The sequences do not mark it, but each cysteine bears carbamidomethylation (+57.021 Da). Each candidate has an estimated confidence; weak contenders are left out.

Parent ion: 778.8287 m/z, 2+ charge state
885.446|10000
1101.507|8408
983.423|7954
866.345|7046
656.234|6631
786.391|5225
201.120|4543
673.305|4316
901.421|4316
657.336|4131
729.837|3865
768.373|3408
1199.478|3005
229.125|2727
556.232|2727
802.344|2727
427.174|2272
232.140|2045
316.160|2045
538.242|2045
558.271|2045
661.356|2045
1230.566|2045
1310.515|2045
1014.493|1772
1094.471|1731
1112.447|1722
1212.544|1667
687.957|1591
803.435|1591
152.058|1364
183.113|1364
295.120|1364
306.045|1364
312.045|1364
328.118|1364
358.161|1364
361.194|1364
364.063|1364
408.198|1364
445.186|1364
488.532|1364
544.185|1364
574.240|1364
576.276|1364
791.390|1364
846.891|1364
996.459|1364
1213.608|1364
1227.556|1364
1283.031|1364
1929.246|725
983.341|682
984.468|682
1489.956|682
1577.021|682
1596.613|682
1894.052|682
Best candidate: DIESEVEVS[Phospho]QEGR [almost certain, 99%]
Modified residues: phosphorylation on S9
Molecular formula: C59H98N17O30P
Matched intensity: 63%
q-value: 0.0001
Fragment matches: a2 at 201.12, y2 at 232.14, b3 at 358.16, b4 at 445.19, b5-H2O at 556.23, y5-H3PO4 at 558.27, b5 at 574.24, y5 at 656.23, y6-H3PO4 at 657.34, b6 at 673.31, prec-H3PO4++ at 729.84, b7 at 802.34, y7-H2O at 866.35, y8-H3PO4 at 885.45, b8 at 901.42, y8 at 983.42, y9-H3PO4 at 1014.49, y9-H2O at 1094.47, y10-H3PO4 at 1101.51, y9 at 1112.45, y10 at 1199.48, b11-H3PO4 at 1227.56, y11-H3PO4 at 1230.57, y11-H2O at 1310.52

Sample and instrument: Sampled organism(s): Arabidopsis thaliana. Protein cleavage by trypsin. Analysis was carried out on TripleTOF 5600.